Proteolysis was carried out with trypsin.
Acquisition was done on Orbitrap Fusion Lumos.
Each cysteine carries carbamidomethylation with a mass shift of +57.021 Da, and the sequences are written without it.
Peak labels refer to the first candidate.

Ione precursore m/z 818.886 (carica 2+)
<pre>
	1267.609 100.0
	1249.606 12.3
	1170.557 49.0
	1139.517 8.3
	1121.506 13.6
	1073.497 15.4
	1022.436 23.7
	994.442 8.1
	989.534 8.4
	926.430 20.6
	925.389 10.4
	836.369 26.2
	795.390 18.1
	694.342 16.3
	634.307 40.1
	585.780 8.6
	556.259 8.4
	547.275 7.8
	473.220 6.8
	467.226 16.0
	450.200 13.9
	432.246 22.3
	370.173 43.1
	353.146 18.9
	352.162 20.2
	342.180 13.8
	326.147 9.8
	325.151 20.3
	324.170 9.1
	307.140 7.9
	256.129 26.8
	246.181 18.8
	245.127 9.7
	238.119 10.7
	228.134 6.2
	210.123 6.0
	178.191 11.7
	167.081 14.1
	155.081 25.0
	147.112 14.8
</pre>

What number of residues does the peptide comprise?
Residue count: 15.

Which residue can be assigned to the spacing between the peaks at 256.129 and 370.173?
For a gap of 114.044, the match is asparagine (N), with residue mass 114.043.

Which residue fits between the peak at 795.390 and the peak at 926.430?
Gap 131.040: methionine (M), residue mass 131.040.

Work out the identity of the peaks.
y11+ at 1267.609, y10+ at 1170.557, b4+ at 370.173, y11++ at 634.307, b3+ at 256.129, b2+ at 155.081, y4+ at 432.246, y8+ at 926.430, b4-H2O+ at 352.162, b4-NH3+ at 353.146, y2+ at 246.181, y7+ at 795.390, y6+ at 694.342, b5+ at 467.226, y9+ at 1073.497, y1+ at 147.112, b5-NH3+ at 450.200, a4+ at 342.180, y11-H2O+ at 1249.606, b3-H2O+ at 238.119, int(PF) at 245.127, y10++ at 585.780, y5+ at 547.275, int(PPFM) at 473.220, a3+ at 228.134

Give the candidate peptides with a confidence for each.
PGTNPPFMTFDGEVK (prob. 0.99)

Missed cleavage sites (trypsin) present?
No missed sites.

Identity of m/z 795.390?
At m/z 795.390: y7+, corresponding to the last 7 residues (TFDGEVK), charge 1+.